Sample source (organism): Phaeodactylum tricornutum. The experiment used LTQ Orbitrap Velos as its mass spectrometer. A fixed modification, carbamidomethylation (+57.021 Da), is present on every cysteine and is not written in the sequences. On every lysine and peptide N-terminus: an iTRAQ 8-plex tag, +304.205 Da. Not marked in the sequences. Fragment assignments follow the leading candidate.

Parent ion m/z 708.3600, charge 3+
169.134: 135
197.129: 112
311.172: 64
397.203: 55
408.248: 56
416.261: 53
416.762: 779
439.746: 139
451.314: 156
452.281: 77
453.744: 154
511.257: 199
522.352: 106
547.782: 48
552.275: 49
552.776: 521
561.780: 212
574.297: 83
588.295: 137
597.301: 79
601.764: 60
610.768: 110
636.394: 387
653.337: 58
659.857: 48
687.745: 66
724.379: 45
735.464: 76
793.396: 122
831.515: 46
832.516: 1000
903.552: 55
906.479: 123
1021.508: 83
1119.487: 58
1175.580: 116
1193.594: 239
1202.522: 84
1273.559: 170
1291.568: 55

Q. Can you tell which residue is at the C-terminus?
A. Lysine [K].

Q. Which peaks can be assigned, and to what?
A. 169.13 is int. PV-CO, 197.13 is int. PV, 311.17 is int. PVN, 408.25 is y5-NH3^2, 416.76 is y5^2, 451.31 is y1, 452.28 is y6^2, 522.35 is y2, 636.39 is y3, 653.34 is b4, 724.38 is b5, 735.46 is y4, 793.40 is b6-H3PO4, 832.52 is y5, 903.55 is y6, 906.48 is b7-H3PO4, 1021.51 is b8-H3PO4, 1119.49 is b8, 1193.59 is b10-H3PO4, 1202.52 is b9-H2O, 1273.56 is b10-H2O, 1291.57 is b10

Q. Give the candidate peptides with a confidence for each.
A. SSSSAS(ph)LDTAPVNAK
Probability: 0.95
Competing matches: -

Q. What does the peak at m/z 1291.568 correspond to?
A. It is b10 at m/z 1291.568: the first 10 residues (SSSSASLDTA), charge 1+.

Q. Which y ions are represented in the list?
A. y1, y2, y3, y4, y5 and y6.

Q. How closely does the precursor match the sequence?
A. The theoretical m/z is 708.3662, which gives an error of -8.8 ppm.